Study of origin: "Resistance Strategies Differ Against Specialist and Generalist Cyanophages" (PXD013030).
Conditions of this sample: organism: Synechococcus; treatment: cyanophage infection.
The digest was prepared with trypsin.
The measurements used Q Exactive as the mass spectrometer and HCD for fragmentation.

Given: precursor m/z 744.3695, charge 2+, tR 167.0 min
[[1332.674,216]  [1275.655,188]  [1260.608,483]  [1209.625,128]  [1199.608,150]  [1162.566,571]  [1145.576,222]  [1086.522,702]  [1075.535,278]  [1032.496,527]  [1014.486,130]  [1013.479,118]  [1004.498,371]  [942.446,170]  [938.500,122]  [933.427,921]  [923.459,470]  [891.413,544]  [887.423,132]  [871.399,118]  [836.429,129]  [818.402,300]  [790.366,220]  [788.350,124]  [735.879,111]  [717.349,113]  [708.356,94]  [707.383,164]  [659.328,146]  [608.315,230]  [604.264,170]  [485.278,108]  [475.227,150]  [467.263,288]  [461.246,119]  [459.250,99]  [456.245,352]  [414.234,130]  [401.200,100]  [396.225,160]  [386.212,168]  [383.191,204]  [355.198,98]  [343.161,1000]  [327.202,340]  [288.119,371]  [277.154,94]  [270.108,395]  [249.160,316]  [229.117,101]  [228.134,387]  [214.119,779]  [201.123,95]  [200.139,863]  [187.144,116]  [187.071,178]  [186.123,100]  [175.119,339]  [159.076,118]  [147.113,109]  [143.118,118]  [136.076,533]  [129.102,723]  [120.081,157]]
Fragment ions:
y1	175.119
y4	475.227
y5	604.264
y6	717.349
y7	818.402
y8	933.427
y9	1032.496
y10	1145.576
y11	1260.608
b2	228.134
b3	343.161
b4	456.245
y9-H2O	1014.486
a2	200.139
Peptide call: [Carbamidomethyl]-GLDLVDTIEQGDR 70%; something unlisted 30%
Measured neutral mass: 1486.724 Da